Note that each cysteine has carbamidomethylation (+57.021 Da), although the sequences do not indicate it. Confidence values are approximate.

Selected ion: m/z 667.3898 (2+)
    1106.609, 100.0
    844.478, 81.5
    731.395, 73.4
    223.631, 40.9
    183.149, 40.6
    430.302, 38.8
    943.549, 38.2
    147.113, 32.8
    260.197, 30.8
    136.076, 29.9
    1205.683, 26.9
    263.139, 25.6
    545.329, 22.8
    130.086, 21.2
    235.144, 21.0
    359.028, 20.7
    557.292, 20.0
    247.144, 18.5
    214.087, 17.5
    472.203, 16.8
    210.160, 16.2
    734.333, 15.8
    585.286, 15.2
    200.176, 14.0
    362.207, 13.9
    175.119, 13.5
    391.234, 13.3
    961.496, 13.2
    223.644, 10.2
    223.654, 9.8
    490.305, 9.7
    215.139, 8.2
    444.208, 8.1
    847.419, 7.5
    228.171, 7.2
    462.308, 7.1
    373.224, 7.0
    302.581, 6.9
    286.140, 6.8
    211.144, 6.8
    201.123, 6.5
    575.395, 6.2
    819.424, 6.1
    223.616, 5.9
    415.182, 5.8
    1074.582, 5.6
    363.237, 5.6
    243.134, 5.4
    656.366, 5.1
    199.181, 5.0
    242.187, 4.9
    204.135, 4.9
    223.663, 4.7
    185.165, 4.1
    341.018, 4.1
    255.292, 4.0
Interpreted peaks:
y(1)+	147.11
y(2)+	260.20
y(4)+	430.30
y(5)+	545.33
y(7)+	731.40
y(8)+	844.48
y(9)+	943.55
y(10)+	1106.61
y(11)+	1205.68
b(2)+	228.17
b(3)+	391.23
b(4)+	490.31
b(9)+	961.50
b(10)+	1074.58
y(1)-NH3+	130.09
y(2)-H2O+	242.19
y(6)-H2O+	656.37
b(2)-H2O+	210.16
b(2)-NH3+	211.14
b(3)-H2O+	373.22
a(2)+	200.18
a(3)+	363.24
a(4)+	462.31
VY-CO internal	235.14
VY internal	263.14
DGI internal	286.14
VYV internal	362.21
IGED internal	415.18
immonium Y	136.08
Plausible peptides: {"KVYVIGEDGILK": 0.99}
PTMs: none | Theoretical neutral mass: 1332.7653 Da | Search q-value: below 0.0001 | Organism: Cajanus cajan | Precursor neutral mass: 1332.765 Da | Order not fixed by the main ion series: G6-E7

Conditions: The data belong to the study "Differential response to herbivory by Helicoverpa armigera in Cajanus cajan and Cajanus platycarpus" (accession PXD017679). The sample originates from Cajanus cajan. Recorded for this sample: material: leaf. Proteolysis: trypsin. MS/MS acquired on Q Exactive HF.